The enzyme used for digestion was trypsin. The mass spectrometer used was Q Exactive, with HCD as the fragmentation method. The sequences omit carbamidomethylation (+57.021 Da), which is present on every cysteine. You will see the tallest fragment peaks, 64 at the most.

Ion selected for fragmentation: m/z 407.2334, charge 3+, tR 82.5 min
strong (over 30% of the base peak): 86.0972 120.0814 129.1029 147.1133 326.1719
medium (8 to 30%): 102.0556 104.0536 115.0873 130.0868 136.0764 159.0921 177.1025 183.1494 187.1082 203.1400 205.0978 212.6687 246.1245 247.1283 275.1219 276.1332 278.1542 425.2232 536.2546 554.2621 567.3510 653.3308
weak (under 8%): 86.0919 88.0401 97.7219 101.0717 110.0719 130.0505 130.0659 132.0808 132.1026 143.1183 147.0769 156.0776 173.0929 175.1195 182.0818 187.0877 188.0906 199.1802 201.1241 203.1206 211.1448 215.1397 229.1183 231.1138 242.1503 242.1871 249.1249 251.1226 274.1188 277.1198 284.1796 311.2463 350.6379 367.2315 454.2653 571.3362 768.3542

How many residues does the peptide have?
Peptide length = 10 residues.

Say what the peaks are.
86.10 L/I immonium | 88.04 D immonium | 102.06 E immonium | 104.05 M immonium | 120.08 F immonium | 129.10 y1-H2O | 130.09 y1-NH3 | 147.11 y1 | 183.15 internal PI-CO | 201.12 internal ID-CO | 211.14 internal PI | 229.12 internal ID | 242.19 b2 | 249.12 internal EF-CO | 277.12 internal EF | 278.15 y2 | 284.18 b5++ | 311.25 a3 | 326.17 internal PID | 425.22 y3 | 454.27 internal KPID | 536.25 y4-H2O | 554.26 y4 | 567.35 b5 | 653.33 y5

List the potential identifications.
LKPIDVEFMK, probability 99%

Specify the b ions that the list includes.
b2 and b5.

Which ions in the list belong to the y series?
y1, y2, y3, y4 and y5.

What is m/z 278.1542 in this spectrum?
m/z 278.1542 represents y2, namely the last 2 residues (MK), charge 1+.

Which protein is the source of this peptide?
Septin-type G domain-containing protein (NEMVEDRAFT_v1g34627, A7RKG1), residues 145 to 154; the same sequence is also encoded elsewhere (other genes: 1).